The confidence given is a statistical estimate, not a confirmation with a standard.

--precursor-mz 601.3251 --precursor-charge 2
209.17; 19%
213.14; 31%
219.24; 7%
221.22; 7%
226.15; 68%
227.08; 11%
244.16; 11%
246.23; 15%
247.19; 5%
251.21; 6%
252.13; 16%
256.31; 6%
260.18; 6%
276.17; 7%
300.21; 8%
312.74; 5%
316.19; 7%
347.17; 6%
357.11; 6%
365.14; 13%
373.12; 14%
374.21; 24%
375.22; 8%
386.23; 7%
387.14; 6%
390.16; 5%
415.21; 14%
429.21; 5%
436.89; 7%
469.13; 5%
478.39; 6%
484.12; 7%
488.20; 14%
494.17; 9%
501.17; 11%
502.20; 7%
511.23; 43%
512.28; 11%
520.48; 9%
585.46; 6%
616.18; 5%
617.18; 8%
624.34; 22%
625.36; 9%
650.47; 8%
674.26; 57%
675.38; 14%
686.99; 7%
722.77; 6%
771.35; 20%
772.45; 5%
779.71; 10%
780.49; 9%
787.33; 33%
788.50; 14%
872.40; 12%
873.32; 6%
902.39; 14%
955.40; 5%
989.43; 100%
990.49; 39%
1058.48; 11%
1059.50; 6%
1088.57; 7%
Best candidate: LVSDIGELEAR
ID confidence: 99%
Could also be: none in contention
PTMs: none
Elemental formula: C51H88N14O19
Share of listed intensity explained: 41%
Protein match: Phage shock protein A homolog (ydjF, P54617)
Location: 125-135
Order not shown by the fragments: L8-E9, A10-R11
Interpreted peaks:
209.17; 19% (n/a)
213.14; 31% (b2)
219.24; 7% (n/a)
221.22; 7% (n/a)
226.15; 68% (n/a)
227.08; 11% (n/a)
244.16; 11% (n/a)
246.23; 15% (y2)
247.19; 5% (n/a)
251.21; 6% (n/a)
252.13; 16% (n/a)
256.31; 6% (n/a)
260.18; 6% (n/a)
276.17; 7% (n/a)
300.21; 8% (b3)
312.74; 5% (n/a)
316.19; 7% (n/a)
347.17; 6% (n/a)
357.11; 6% (y3-H2O)
365.14; 13% (n/a)
373.12; 14% (n/a)
374.21; 24% (n/a)
375.22; 8% (n/a)
386.23; 7% (n/a)
387.14; 6% (n/a)
390.16; 5% (n/a)
415.21; 14% (b4)
429.21; 5% (n/a)
436.89; 7% (n/a)
469.13; 5% (n/a)
478.39; 6% (n/a)
484.12; 7% (n/a)
488.20; 14% (y4)
494.17; 9% (n/a)
501.17; 11% (n/a)
502.20; 7% (n/a)
511.23; 43% (n/a)
512.28; 11% (n/a)
520.48; 9% (n/a)
585.46; 6% (n/a)
616.18; 5% (n/a)
617.18; 8% (y5)
624.34; 22% (n/a)
625.36; 9% (n/a)
650.47; 8% (n/a)
674.26; 57% (y6)
675.38; 14% (y6 isotope)
686.99; 7% (n/a)
722.77; 6% (n/a)
771.35; 20% (n/a)
772.45; 5% (n/a)
779.71; 10% (n/a)
780.49; 9% (n/a)
787.33; 33% (y7)
788.50; 14% (y7 isotope)
872.40; 12% (n/a)
873.32; 6% (n/a)
902.39; 14% (y8)
955.40; 5% (n/a)
989.43; 100% (y9)
990.49; 39% (y9 isotope)
1058.48; 11% (n/a)
1059.50; 6% (n/a)
1088.57; 7% (y10)

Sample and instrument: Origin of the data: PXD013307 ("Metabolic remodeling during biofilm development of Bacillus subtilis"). Sample origin: Bacillus subtilis subsp. subtilis NCIB 3610 = ATCC 6051 = DSM 10. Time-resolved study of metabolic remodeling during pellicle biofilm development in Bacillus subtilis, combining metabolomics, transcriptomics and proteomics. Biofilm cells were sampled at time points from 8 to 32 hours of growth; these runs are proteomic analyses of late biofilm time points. The sample: strain: NCIB 3610; material: pellicle biofilm cells; time: 32 h. The digest was prepared with trypsin. Dissociation method: HCD. Low-resolution MS/MS; allow 0.5 m/z on fragment masses.